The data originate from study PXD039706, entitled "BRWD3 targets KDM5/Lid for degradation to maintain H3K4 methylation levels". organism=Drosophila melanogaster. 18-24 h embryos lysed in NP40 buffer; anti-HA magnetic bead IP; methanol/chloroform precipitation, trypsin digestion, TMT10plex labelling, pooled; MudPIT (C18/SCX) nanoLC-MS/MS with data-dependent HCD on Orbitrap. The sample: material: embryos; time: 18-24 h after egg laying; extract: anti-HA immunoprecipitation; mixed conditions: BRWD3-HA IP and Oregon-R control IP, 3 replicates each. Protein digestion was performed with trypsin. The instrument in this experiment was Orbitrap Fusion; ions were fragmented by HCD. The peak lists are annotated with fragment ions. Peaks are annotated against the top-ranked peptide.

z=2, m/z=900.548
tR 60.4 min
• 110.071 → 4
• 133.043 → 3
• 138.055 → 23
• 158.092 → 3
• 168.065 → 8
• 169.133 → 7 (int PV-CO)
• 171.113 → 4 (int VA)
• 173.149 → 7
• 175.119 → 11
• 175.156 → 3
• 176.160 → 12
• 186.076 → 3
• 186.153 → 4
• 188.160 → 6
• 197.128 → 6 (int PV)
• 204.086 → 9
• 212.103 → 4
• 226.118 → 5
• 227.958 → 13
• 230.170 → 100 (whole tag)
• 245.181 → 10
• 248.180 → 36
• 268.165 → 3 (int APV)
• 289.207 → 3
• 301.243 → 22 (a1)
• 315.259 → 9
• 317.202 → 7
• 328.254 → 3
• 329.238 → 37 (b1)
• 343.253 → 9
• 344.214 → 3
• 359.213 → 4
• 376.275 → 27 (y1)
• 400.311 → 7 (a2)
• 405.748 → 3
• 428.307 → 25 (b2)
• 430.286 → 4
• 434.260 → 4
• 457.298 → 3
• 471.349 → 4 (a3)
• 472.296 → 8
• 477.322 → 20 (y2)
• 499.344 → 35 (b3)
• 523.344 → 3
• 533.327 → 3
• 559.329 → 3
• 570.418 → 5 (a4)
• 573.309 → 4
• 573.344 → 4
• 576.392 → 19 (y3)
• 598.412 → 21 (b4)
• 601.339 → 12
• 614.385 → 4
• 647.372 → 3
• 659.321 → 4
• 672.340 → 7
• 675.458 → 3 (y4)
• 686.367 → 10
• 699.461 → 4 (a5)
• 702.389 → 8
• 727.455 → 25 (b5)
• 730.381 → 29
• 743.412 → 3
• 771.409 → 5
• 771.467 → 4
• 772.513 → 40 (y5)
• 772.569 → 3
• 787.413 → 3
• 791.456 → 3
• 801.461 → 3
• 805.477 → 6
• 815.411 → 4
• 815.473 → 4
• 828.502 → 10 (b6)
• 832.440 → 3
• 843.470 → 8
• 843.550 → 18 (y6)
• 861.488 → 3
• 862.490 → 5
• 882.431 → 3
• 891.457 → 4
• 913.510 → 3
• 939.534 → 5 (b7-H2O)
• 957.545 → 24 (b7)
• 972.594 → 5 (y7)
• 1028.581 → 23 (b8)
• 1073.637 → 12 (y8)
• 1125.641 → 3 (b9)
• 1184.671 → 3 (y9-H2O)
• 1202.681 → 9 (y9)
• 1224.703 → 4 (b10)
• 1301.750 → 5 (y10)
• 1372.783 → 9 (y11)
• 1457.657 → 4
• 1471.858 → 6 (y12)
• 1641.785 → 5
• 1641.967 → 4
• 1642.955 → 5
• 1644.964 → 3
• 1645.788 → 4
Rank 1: (tmt)-VVAVETEAPVVTK(tmt)
How sure: near certain, 99%
Modified residues: a TMT 6/10/11-plex tag on the N-terminus and a TMT 6/10/11-plex tag on K13
Chemical formula: C76[13C]8H144N16[15N]2O24
Intensity explained: 57%
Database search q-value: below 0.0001
Taxon: Drosophila melanogaster